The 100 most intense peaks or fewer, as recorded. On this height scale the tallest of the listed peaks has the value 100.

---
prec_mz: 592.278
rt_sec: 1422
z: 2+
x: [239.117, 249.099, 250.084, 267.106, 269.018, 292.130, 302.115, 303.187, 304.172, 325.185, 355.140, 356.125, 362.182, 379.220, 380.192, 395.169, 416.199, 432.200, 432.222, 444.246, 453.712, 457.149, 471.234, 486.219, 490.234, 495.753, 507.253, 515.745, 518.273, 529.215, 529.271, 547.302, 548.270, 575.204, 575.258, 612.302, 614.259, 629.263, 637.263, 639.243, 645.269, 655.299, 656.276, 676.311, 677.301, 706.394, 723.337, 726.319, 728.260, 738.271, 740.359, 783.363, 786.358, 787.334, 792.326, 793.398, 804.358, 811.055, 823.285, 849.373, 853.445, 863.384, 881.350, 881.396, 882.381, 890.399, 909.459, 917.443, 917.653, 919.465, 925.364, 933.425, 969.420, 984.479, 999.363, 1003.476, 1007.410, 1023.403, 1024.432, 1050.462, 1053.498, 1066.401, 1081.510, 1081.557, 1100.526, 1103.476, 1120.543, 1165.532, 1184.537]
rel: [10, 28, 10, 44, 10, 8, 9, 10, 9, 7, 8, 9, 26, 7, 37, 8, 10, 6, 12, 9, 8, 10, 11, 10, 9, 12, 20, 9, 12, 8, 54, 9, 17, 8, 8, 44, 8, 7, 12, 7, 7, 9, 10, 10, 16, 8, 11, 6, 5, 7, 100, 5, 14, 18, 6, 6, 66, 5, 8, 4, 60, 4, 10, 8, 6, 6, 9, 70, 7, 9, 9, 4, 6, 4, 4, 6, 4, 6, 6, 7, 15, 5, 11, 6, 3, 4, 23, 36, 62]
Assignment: EHLQM[Oxidation]PEQR
Probability: 99%
Modifications: oxidation on M5
Molecular formula: C48H78N16O17S
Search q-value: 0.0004
Protein match: Succinate dehydrogenase iron-sulfur subunit (sdhB, P07014)
Peak identities: 917.443 -> y7, 804.358 -> y6, 853.445 -> y7-CH4SO, 529.271 -> y4, 267.106 -> b2, 380.192 -> b3, 249.099 -> b2-H2O, 362.182 -> b3-H2O, 787.334 -> y6-NH3, 786.358 -> y6-H2O, 432.222 -> y3, 637.263 -> b5-H2O, 239.117 -> a2, 676.311 -> y5, 655.299 -> b5, 490.234 -> b4-H2O, 881.396 -> b7, 863.384 -> b7-H2O

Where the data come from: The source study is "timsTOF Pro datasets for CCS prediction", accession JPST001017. Source organism: Escherichia coli. Digested with trypsin. MS used: timsTOF Pro.